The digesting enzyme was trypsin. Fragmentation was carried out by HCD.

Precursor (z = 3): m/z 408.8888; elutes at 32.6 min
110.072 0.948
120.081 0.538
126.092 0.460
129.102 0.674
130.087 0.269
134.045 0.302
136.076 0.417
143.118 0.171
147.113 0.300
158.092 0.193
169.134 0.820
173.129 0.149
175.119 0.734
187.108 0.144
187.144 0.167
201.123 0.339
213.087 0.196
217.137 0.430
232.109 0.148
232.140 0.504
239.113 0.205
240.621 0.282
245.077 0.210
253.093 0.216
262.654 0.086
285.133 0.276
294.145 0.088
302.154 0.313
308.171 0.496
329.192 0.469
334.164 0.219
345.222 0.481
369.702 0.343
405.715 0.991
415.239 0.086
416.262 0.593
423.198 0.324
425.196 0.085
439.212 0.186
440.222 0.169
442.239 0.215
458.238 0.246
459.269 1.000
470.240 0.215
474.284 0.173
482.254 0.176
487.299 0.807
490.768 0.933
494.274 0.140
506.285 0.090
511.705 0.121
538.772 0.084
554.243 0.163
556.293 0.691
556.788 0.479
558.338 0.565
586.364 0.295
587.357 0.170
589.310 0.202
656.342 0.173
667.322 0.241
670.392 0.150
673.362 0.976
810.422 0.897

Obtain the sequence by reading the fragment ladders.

With a charge of 3+, the precursor at m/z 408.8888 amounts to 1223.645 Da as a neutral molecule.

y series, read from the C-terminus, beginning at water plus a proton (19.018):
y1 175.119: +156.101 = R
y2 232.140: +57.021 = G
y3 345.222: +113.082 = L/I
y4 459.269: +114.047 = N
y5 558.338: +99.069 = V
y6 673.362: +115.024 = D
y7 810.422: +137.060 = H
Delta (MH+ - last y): 414.23 = a gap that this step does not resolve

The b ladder begins at 1.007 (a proton) and is read from the N-terminus:
b? 415.239: +414.232 = a gap that this step does not resolve
b? 667.322: +252.083 = a gap that fits D + H (order open)

Putting the steps together: <gap 414.232>HDVNLGR. This is not a full sequence. Leu and Ile weigh the same, so both are written L.

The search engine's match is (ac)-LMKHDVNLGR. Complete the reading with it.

(ac)-LMK weighs 414.230, for the gap of 414.232.
The whole peptide comes to 1223.644 Da, against 1223.645 measured.

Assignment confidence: 98%
What each peak is: 110.07 (Imm-H) | 158.09 (y1-NH3) | 175.12 (y1) | 232.14 (y2) | 334.16 (b5^2) | 345.22 (y3) | 405.72 (y7^2) | 415.24 (b3) | 442.24 (y4-NH3) | 459.27 (y4) | 558.34 (y5) | 656.34 (y6-NH3) | 667.32 (b5) | 673.36 (y6) | 810.42 (y7)